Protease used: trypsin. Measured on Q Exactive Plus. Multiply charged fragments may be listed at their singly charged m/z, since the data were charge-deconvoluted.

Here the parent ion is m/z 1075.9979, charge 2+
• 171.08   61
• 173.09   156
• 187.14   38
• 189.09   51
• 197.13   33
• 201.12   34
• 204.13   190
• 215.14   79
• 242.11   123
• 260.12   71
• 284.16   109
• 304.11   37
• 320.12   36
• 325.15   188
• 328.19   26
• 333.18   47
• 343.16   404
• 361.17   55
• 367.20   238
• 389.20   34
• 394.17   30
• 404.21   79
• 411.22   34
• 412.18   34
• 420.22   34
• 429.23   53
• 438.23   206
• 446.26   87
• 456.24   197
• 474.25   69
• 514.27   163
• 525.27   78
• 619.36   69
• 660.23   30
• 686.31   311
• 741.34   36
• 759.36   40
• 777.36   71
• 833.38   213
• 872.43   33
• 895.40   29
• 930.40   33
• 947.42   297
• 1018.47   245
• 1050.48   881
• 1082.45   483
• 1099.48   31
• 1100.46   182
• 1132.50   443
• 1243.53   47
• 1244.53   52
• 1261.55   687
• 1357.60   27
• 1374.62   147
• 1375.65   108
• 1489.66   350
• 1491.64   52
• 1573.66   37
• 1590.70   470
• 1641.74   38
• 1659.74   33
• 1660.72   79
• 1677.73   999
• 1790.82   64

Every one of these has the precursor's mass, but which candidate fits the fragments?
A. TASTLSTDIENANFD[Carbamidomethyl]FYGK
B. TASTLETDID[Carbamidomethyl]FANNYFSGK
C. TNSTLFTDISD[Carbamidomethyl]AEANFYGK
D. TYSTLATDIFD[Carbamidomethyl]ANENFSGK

Answer: A, TASTLSTDIENANFD[Carbamidomethyl]FYGK. Totals of matched b and y ions: 19 for A, 8 for B, 3 for C and 2 for D.

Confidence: probable
Peak identities:
int(ST-H2O)	171.08
b2+	173.09
int(TL-CO)	187.14
int(ST)	189.09
int(TL-H2O)	197.13
int(LS)	201.12
y2+	204.13
int(TL)	215.14
b3-H2O+	242.11
b3+	260.12
int(STD)	304.11
int(FD[Carbamidomethyl])	320.12
a4+	333.18
b4-H2O+	343.16
b4+	361.17
y3+	367.20
int(STLS)	389.20
a5+	446.26
b5-H2O+	456.24
b5+	474.25
y4+	514.27
y5+	686.31
b8-H2O+	759.36
b8+	777.36
y6+	833.38
b9-H2O+	872.43
y7-NH3+	930.40
y7+	947.42
y8+	1018.47
y9+	1132.50
y10-H2O+	1243.53
y10-NH3+	1244.53
y10+	1261.55
y11-NH3+	1357.60
y11+	1374.62
y12+	1489.66
y13-NH3+	1573.66
y13+	1590.70
y14-H2O+	1659.74
y14-NH3+	1660.72
y14+	1677.73
y15+	1790.82